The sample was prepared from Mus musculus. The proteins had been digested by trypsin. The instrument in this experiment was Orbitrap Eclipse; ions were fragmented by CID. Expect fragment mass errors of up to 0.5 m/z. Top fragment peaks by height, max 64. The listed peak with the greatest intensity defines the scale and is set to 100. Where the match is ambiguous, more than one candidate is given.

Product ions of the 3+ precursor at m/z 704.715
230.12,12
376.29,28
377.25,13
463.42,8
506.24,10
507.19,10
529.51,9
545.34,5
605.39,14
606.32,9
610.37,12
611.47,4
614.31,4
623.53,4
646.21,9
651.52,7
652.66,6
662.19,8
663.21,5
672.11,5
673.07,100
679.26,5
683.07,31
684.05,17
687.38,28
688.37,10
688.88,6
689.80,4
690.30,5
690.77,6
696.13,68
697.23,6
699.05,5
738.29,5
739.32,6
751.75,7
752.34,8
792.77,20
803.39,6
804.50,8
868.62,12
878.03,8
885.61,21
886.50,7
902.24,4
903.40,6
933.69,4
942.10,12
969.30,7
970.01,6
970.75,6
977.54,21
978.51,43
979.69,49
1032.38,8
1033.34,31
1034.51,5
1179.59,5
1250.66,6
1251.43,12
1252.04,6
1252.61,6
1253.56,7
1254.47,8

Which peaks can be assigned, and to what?
376.29 y1
463.42 y2
529.51 b3
610.37 y3
611.47 y3 iso1
687.38 b11²⁺
792.77 y12²⁺
868.62 y5
885.61 y14²⁺

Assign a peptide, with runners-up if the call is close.
[+229.1629]-LGEGNSSITREEFSK[+229.1629]
How sure: secure, 99%

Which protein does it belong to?
Sorting nexin-32 (Snx32, Q80ZJ7), residues 105 to 119.

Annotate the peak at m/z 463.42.
m/z 463.42 = y2; the last 2 residues (SK), charge 1+.

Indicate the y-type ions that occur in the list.
y1, y2, y3, y5, y12 and y14.